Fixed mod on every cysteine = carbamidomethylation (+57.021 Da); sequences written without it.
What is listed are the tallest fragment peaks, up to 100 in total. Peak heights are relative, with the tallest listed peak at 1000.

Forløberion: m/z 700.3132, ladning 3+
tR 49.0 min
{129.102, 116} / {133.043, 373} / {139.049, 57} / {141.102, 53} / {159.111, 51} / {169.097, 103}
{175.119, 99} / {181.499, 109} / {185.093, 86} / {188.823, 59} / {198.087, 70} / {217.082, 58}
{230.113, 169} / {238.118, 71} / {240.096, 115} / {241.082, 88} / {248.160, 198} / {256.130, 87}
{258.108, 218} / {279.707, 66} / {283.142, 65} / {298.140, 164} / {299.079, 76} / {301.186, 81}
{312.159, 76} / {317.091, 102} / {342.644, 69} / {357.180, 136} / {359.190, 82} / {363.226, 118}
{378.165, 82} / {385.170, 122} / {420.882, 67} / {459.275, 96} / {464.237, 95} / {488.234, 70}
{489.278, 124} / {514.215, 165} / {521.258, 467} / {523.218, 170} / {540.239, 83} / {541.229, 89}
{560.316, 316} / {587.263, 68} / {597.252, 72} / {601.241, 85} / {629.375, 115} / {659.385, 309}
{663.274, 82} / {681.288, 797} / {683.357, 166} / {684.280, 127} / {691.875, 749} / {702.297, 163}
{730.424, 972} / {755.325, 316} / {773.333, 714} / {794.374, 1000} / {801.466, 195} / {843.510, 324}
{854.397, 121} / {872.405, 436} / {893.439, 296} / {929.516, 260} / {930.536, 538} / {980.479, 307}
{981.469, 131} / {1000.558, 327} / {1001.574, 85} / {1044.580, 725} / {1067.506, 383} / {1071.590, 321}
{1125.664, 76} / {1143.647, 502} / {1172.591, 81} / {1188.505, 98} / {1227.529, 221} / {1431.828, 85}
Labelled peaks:
y1-H2O: 129.102
immonium C(cam): 133.043
b2: 185.093
b3-H2O: 238.118
y2: 248.160
b3: 256.130
internal PAE: 298.140
y3-H2O: 359.190
b4: 385.170
y4: 464.237
internal PAETD: 514.215
y5: 521.258
b6: 601.241
y6-H2O: 663.274
y6: 681.288
b7-H2O: 684.280
b7: 702.297
b8-H2O: 755.325
b8: 773.333
y7: 794.374
b9-H2O: 854.397
b9: 872.405
y8: 893.439
y9: 980.479
y10: 1067.506
y11: 1227.529
Peptide call: SPAETDTAVCSSVICGSETK, 0.99
PTMs: only the fixed ones
Molecular formula: C83H139N23O36S2
Calculated monoisotopic mass: 2097.9195 Da
Matched intensity: 43%
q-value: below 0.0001
Source protein: Serine aminopeptidase S33 domain-containing protein (TGME49_286580, S8F5C0)
Position in protein: 14-33
Organism: Toxoplasma gondii
Further peaks fit a co-eluting peptide: QEVNSIAVASNIR, 2+, precursor 700.88. Ions: y1 175.119, b2 258.108, b3 357.180, y4 489.278, y5 560.316, y6 659.385, y7 730.424, y8 843.510, y9 930.536, y10 1044.580, y11 1143.647

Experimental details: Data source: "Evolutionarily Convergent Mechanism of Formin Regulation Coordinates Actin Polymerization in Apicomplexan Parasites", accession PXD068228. Sample species: Toxoplasma gondii ME49. Digestion of the proteins employed trypsin. Note that the instrument was Orbitrap Eclipse.